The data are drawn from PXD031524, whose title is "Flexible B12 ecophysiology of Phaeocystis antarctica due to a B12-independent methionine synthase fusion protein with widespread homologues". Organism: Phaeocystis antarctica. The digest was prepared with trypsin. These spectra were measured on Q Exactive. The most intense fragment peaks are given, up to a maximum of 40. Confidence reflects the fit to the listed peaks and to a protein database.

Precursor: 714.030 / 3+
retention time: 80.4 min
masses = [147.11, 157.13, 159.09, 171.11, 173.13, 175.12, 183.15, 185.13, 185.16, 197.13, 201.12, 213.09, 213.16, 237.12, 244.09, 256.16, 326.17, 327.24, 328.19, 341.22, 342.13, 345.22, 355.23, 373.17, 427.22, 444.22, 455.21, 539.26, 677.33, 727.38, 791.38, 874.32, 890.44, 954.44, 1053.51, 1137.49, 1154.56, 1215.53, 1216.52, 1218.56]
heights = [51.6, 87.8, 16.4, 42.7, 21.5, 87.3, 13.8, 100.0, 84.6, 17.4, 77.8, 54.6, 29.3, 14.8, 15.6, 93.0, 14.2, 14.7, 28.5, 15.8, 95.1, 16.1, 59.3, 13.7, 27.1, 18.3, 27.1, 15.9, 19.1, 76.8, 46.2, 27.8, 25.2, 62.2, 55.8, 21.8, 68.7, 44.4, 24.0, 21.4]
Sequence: AIAVLPDEITYYNNM[Oxidation]AAVR (almost certain, 99%)
Chemical formula: C95H150N24O30S; Cleavages seen: 9 of 18; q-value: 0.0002; Source protein: STI1 domain-containing protein (PANT1444_LOCUS3404, A0A7S0E4X2); Protein positions: 261-279; Measured neutral mass: 2139.068 Da; Order not fixed by the main ion series: A1-I2, L5-I9, T10-Y11, N14-A16, A17-V18
Peaks accounted for:
a2 157.13
y1 175.12
b2 185.13
b3 256.16
internal-LPD 326.17
a4 327.24
internal-PDE 342.13
y3 345.22
b4 355.23
internal-LPDE 455.21
y6 677.33
y7-CH4SO 727.38
y7 791.38
y8-CH4SO 890.44
y8 954.44
y9-CH4SO 1053.51
y10-CH4SO 1154.56
y10 1218.56